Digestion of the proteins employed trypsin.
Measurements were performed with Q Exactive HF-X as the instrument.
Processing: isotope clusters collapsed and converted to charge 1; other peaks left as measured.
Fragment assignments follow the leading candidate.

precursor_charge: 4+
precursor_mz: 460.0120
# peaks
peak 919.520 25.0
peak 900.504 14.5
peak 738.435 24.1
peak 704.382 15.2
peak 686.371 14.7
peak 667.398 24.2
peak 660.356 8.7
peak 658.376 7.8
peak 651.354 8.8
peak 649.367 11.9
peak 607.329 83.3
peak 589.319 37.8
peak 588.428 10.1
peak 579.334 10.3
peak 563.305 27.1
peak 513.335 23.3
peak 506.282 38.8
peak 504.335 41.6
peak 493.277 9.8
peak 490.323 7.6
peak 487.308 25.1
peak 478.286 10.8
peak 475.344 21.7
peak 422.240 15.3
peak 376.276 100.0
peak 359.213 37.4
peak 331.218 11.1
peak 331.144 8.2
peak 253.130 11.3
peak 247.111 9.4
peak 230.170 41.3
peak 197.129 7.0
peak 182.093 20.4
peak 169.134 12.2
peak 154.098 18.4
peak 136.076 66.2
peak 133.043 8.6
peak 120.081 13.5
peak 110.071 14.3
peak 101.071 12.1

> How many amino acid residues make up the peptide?
A total of 12 residues.

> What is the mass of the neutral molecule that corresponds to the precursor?
Subtract 1.00728 from the m/z and multiply the result by 4: 1836.019 Da.

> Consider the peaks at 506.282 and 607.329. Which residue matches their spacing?
Gap: 101.047 | Match: threonine (T) | Residue mass: 101.048

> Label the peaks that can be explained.
| m/z | ion |
|---|---|
| 376.28 | y1 +K(+229.16) |
| 504.34 | y2 +Q |
| 667.40 | y3 +Y |
| 738.44 | y4 +A |
| 359.21 | b1 +(+229.16)-E |
| 506.28 | b2 +F |
| 607.33 | b3 +T |
| 704.38 | b4 +P |
| 900.50 | b6 +PV |
| 487.31 | y2-NH3 |
| 589.32 | b3-H2O |
| 686.37 | b4-H2O |
| 331.22 | a1 |
| 478.29 | a2 |
| 579.33 | a3 |
| 169.13 | internal PV-CO |
| 197.13 | internal PV |
| 422.24 | internal PPVQ |
| 493.28 | internal PPVQA |
| 101.07 | Q immonium |
| 120.08 | F immonium |
| 136.08 | Y immonium |
| 230.17 | cleaved tag |

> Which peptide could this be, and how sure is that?
  (+229.16)-EFTPPVQAAYQK(+229.16) [0.99]

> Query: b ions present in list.
b1, b2, b3, b4 and b6.

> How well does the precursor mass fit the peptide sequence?
The calculated value is m/z 460.0120, and the resulting error is +0.1 ppm.